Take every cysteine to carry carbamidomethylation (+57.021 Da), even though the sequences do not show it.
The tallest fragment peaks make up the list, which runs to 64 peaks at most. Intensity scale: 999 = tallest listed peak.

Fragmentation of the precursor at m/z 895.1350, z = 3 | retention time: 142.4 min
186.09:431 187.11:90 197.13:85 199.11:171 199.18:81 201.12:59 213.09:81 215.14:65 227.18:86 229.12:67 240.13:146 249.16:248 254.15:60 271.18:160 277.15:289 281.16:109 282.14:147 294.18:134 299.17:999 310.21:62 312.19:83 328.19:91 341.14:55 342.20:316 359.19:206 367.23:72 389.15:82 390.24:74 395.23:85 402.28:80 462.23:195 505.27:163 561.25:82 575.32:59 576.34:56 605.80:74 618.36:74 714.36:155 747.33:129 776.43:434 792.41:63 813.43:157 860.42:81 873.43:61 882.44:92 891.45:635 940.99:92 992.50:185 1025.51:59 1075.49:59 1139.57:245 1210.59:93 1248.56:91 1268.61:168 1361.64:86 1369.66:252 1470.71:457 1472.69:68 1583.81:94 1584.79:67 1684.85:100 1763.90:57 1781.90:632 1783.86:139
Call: NALYLLDVPTITTEFTDGTSEVRK - 0.99
Modified residues: none | Theoretical neutral mass: 2682.3752 Da | Mass error: +3.0 ppm | Share of listed intensity explained: 77% | Cleavages seen: 17 of 23 | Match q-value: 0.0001 | From protein: Integrin alpha ina-1 (ina-1, Q03600) | Neutral mass: 2682.383 Da
Fragment annotation: 402.28 is y(3)+, 618.36 is y(5)+, 776.43 is y(7)+, 891.45 is y(8)+, 992.50 is y(9)+, 1139.57 is y(10)+, 1268.61 is y(11)+, 1369.66 is y(12)+, 1470.71 is y(13)+, 1583.81 is y(14)+, 792.41 is y(14)++, 1684.85 is y(15)+, 1781.90 is y(16)+, 940.99 is y(17)++, 186.09 is b(2)+, 299.17 is b(3)+, 462.23 is b(4)+, 575.32 is b(5)+, 873.43 is y(8)-H2O+, 1763.90 is y(16)-H2O+, 882.44 is y(16)-H2O++, 281.16 is b(3)-H2O+, 282.14 is b(3)-NH3+, 271.18 is a(3)+, 197.13 is internal-VP, 199.11 is internal-PT, 199.18 is internal-LL-CO, 201.12 is internal-LD-CO, 215.14 is internal-TI, 227.18 is internal-LL, 229.12 is internal-LD, 249.16 is internal-LY-CO, 277.15 is internal-LY, 294.18 is internal-PTI-H2O, 312.19 is internal-PTI, 328.19 is internal-LDV, 342.20 is internal-LLD, 390.24 is internal-LYL, 505.27 is internal-YLLD

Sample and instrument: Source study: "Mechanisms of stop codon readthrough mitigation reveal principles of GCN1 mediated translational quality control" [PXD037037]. The study covers Caenorhabditis elegans and Homo sapiens. Proteins were cut into peptides with trypsin. Mass spectrometer Q Exactive HF, fragmentation HCD.